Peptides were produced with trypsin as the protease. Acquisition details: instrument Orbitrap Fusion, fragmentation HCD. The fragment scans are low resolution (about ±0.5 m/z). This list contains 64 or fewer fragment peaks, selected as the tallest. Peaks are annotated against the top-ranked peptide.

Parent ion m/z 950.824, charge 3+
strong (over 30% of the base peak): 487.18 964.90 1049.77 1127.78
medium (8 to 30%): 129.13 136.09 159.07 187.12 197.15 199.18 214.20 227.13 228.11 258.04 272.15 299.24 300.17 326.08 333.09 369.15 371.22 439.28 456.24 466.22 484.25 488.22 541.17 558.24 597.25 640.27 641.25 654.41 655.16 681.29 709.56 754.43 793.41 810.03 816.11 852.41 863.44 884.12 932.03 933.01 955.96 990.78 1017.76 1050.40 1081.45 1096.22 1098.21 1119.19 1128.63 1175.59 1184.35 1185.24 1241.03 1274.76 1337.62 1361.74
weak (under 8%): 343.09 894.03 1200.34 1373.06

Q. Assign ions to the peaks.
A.
333.09	y2
487.18	y4
558.24	y5
1337.62	y12
964.90	y17²⁺
681.29	y18³⁺
1049.77	y19²⁺
1127.78	y21²⁺
1184.35	y22²⁺
1361.74	y25²⁺
258.04	b3
371.22	b4
484.25	b5
597.25	b6
654.41	b7
640.27	y6-NH3
466.22	b5-H2O
343.09	a4
456.24	a5
129.13	b2 or y1-H2O
136.09	immonium Y
159.07	immonium W
488.22	y4 13C

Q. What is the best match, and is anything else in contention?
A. AGELLLGVGIPVEQHYGPM(+15.99)SEVAPGWK
How sure: 0.99

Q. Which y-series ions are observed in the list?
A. y2, y4, y5, y12, y17, y18, y19, y21, y22 and y25.

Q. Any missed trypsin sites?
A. No missed sites.